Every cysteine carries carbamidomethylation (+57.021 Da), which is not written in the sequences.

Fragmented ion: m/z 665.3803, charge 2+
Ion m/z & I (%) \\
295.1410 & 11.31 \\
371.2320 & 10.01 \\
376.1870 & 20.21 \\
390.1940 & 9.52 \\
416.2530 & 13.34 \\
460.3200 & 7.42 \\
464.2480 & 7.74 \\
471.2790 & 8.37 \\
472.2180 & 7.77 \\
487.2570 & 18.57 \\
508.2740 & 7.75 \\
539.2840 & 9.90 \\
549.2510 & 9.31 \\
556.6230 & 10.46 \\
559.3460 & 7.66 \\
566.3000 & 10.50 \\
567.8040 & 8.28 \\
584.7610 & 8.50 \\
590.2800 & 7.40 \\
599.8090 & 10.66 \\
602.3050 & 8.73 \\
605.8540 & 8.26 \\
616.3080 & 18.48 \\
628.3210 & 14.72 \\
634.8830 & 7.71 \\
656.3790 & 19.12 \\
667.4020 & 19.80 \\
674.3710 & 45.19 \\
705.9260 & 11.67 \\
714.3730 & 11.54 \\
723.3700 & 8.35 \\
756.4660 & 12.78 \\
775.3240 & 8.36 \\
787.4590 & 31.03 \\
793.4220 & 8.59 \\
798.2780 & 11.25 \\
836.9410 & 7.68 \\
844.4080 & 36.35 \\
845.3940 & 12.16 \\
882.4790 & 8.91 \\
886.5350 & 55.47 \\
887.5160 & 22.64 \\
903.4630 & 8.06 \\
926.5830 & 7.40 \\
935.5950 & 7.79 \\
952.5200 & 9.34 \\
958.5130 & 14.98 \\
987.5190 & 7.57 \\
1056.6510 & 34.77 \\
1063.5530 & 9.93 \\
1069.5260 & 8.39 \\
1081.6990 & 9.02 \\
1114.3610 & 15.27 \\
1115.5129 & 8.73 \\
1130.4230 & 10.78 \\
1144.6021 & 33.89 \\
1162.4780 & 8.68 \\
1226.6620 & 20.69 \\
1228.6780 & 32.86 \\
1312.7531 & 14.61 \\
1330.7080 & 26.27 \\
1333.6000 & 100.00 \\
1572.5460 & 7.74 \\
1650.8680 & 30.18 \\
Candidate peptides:
#1 TATGIVIN[Deamidated]GEIIK [80%]
Precursor neutral mass: 1328.746 Da
Ions assigned:
m/z 559.3460: y5
m/z 674.3710: y6
m/z 787.4590: y7
m/z 886.5350: y8
m/z 1056.6510: y10
m/z 605.8540: y12-H2O 2+
m/z 656.3790: precursor-H2O 2+

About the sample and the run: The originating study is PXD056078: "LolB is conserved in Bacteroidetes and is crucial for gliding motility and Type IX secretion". The biological material was derived from Flavobacterium johnsoniae. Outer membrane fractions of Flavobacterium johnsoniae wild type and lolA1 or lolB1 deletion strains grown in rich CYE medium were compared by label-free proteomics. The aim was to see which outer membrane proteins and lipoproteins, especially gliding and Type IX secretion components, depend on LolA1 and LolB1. The protein sample was treated with trypsin for digestion. Instrument = timsTOF Pro.